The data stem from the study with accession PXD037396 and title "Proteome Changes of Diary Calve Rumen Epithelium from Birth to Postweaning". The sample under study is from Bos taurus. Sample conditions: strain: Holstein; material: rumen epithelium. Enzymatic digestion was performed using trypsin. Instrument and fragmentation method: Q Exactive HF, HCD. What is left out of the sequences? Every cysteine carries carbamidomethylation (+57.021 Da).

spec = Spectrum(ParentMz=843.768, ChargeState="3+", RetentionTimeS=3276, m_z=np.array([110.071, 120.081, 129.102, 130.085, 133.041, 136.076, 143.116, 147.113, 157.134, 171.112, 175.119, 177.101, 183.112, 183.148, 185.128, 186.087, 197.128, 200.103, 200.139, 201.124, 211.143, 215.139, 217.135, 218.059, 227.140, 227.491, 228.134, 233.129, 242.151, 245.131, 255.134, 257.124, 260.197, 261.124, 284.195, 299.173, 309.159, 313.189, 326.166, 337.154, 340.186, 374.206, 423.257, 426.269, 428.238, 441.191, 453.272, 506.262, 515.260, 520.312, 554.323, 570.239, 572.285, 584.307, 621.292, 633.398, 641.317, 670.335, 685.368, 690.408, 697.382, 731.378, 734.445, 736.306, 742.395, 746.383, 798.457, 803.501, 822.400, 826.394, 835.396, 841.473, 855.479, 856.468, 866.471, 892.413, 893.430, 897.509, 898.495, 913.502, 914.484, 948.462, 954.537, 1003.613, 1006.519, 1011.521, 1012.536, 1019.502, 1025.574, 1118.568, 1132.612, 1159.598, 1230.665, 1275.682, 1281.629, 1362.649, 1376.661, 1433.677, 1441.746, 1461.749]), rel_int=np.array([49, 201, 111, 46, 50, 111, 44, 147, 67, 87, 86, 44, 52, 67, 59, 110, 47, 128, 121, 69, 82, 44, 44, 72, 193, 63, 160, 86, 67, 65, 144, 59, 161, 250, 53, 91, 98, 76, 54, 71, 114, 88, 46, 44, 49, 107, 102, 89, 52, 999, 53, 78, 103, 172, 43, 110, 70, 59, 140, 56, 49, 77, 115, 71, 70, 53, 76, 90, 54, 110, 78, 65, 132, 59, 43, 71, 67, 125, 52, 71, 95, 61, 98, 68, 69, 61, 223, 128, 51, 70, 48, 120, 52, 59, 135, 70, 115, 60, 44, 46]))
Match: IGIAAQMLGVAQGCFDYTIPYIK
Confidence: confident
Competing matches: -
Calculated mass: 2528.2807 Da; Backbone bonds with an ion: 19 of 22; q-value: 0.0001; Protein's organism: Bos taurus; Precursor neutral mass: 2528.282 Da
Marked peaks: 520.312 = y4 | 1012.536 = y8 | 120.081 = immonium F | 260.197 = y2 | 228.134 = internal GVA | 147.113 = y1 | 685.368 = b7 | 855.479 = b9 | 897.509 = y7 | 1159.598 = y9 | 1376.661 = y11 | 734.445 = y6 | 136.076 = immonium Y | 129.102 = y1-H2O | 633.398 = y5 | 954.537 = b10 | 299.173 = internal VAQ | 374.206 = internal IPY | 171.112 = b2 | 798.457 = b8 | 242.151 = internal GIA | 257.124 = internal AQG | 284.195 = b3 | 554.323 = b6 | 1025.574 = b11 | 133.041 = immonium C(cam) | 130.085 = y1-NH3 | 423.257 = y3 | 143.116 = a2 | 426.269 = b5